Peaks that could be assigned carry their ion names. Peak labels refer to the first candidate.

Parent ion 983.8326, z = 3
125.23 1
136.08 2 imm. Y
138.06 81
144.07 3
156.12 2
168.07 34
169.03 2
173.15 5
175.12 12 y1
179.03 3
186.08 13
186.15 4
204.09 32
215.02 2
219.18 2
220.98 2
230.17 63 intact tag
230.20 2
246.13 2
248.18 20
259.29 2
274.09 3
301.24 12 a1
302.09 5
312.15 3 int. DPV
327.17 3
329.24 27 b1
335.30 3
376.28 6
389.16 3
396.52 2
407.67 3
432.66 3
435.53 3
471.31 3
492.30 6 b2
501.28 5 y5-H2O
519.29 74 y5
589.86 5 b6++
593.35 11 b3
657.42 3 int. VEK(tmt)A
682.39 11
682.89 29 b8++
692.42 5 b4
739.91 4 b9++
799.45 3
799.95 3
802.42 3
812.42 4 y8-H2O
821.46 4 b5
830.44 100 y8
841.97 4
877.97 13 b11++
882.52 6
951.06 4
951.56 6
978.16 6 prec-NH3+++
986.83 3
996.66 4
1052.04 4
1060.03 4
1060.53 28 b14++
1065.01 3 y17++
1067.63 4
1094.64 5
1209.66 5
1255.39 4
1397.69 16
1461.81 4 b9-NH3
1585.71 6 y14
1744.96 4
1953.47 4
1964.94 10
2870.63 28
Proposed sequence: (tmt)-VYTVEK(tmt)ADNFEYSDPVDGSISR
Reliability: 99%
Chemical formula: C125[13C]8H203N29[15N]2O44
Error: -1.7 ppm
Explained intensity: 53%
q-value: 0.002
Protein's organism: Homo sapiens
Neutral mass: 2948.476 Da
Order not shown by the fragments: A7-D8, F10-E11, Y12-D14, P15-D17, G18-S21

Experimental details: The analysed material came from Homo sapiens. Recorded for this sample: material: lung tissue; clinical group: never-smoker lung adenocarcinoma without EGFR or ALK alteration; extract: tryptic peptides, high-pH reversed-phase fraction, global proteome; fraction: 10. enzyme=trypsin. Mass spectrometer Q Exactive, fragmentation HCD.